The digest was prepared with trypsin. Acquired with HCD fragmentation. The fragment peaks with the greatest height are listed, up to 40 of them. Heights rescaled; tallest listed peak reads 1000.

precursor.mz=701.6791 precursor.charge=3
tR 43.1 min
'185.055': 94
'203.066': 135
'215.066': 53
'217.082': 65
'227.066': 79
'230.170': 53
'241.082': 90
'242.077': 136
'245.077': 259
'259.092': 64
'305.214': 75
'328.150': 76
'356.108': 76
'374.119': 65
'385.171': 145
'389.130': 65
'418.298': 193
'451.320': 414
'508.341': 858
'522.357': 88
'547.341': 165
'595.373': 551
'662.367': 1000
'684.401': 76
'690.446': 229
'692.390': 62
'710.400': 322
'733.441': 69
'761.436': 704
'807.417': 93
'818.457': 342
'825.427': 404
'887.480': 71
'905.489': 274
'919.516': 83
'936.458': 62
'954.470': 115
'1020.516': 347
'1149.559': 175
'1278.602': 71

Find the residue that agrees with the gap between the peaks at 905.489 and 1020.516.
Peak-to-peak difference 115.027; matches aspartate (D), residue mass 115.027.

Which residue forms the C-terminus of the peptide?
Lysine (K)

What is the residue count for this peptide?
14 residues in total.

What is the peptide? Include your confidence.
(+304.21)-IEDVGSDEEDDSGK(+304.21)
ID confidence: firm

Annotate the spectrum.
{"185.06": "internal SD-H2O", "203.07": "internal SD", "217.08": "internal ED-CO", "227.07": "internal ED-H2O", "241.08": "internal EE-H2O", "245.08": "internal ED", "259.09": "internal EE", "305.21": "intact tag", "356.11": "internal DEE-H2O", "374.12": "internal DEE", "389.13": "internal GSDE", "418.30": "b1+", "451.32": "y1+", "508.34": "y2+", "547.34": "b2+", "595.37": "y3+", "662.37": "b3+", "692.39": "y4-H2O+", "710.40": "y4+", "733.44": "a4+", "761.44": "b4+", "807.42": "y5-H2O+", "818.46": "b5+", "825.43": "y5+", "887.48": "b6-H2O+", "905.49": "b6+", "936.46": "y6-H2O+", "954.47": "y6+", "1020.52": "b7+", "1149.56": "b8+", "1278.60": "b9+"}

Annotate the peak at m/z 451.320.
It is y1+ at m/z 451.320: the last residue (K), charge 1+.

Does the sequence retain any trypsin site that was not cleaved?
None.

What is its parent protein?
Heat shock protein HSP 90-beta (Hsp90ab1, P11499), residues 250 to 263.